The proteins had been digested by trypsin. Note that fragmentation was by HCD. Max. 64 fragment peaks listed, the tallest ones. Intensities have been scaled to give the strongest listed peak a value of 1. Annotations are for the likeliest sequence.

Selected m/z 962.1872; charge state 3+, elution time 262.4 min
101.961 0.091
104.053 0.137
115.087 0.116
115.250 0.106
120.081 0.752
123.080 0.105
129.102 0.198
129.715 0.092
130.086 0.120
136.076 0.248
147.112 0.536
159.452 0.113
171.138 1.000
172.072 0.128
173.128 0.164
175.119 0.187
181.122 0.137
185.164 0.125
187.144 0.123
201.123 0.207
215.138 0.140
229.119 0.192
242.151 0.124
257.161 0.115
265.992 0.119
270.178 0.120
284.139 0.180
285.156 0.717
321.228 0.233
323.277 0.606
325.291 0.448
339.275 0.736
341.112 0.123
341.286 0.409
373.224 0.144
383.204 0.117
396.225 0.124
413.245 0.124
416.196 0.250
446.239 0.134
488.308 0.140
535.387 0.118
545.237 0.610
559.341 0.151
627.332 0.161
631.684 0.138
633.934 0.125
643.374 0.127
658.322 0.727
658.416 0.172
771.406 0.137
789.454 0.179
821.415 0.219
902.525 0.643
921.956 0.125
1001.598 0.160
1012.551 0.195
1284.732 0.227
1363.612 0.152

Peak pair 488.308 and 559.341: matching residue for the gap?
The peaks are 71.033 apart, matching alanine (A) with residue mass 71.037.

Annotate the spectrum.
104.05 Imm-M, 129.10 y1-H2O, 130.09 y1-NH3, 147.11 y1, 172.07 b2, 187.14 y3^2+, 257.16 a3, 285.16 b3, 383.20 int. PWV, 416.20 b4, 488.31 y4, 545.24 b5, 559.34 y5, 627.33 int. PWVLM, 658.32 b6, 658.42 y6, 771.41 b7, 789.45 y7, 902.53 y8, 1001.60 y9, 1012.55 b9, 1284.73 y11

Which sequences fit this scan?
(carb)-GALMEIIQLASLDSDPWVLMVADILK - good